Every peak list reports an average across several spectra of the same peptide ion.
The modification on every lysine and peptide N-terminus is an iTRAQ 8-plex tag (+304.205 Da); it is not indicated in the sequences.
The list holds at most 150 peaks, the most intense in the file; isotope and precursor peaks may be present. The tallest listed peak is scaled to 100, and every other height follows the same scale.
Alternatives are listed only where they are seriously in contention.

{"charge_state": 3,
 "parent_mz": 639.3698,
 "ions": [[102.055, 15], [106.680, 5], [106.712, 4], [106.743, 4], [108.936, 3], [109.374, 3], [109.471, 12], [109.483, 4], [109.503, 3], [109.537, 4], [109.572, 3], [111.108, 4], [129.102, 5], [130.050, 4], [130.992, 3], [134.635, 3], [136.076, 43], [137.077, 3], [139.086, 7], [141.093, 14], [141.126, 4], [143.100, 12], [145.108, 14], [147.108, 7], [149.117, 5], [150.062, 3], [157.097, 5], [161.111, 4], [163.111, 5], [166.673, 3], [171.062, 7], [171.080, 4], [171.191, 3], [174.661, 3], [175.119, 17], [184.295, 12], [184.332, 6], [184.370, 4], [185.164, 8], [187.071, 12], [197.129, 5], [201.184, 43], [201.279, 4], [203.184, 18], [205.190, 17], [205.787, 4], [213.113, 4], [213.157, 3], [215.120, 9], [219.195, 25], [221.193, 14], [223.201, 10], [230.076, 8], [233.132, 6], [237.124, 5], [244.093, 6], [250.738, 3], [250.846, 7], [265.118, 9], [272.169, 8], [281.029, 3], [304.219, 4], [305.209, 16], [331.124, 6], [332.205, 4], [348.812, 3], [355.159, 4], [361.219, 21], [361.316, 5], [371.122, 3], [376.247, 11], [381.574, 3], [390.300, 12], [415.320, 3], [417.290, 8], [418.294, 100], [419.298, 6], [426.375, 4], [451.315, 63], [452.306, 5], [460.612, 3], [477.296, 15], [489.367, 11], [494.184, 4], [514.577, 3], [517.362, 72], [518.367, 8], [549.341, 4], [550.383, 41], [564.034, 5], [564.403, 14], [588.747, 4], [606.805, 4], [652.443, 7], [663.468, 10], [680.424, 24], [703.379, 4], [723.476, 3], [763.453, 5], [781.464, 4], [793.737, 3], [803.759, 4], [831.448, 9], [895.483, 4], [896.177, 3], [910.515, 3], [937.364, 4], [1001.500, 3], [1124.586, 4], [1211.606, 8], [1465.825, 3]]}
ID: LVYTNDGGEIVK
Probability: 99%
Elemental formula: C72[13C]14H142N20[15N]2O26 | Monoisotopic mass: 1915.0876 Da | Source protein: Ferredoxin--NADP reductase, leaf isozyme 1, chloroplastic (LFNR1, Q9FKW6) | Location: 164-175 | Residues the ladder does not order: N5-G8
Matched peaks:
mz,ion
451.315,y(1)
550.383,y(2)
663.468,y(3)
418.294,b(1)
517.362,b(2)
680.424,b(3)
781.464,b(4)
1124.586,b(8)
763.453,b(4)-H2O
390.300,a(1)
489.367,a(2)
230.076,int DGG
244.093,int GGE
331.124,int TND
494.184,int YTND
102.055,immonium E
136.076,immonium Y
305.209,cleaved tag
137.077,immonium Y isotope
419.298,b(1) isotope
518.367,b(2) isotope

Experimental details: The analysed material came from Arabidopsis thaliana. For these spectra the fragmentation method was HCD.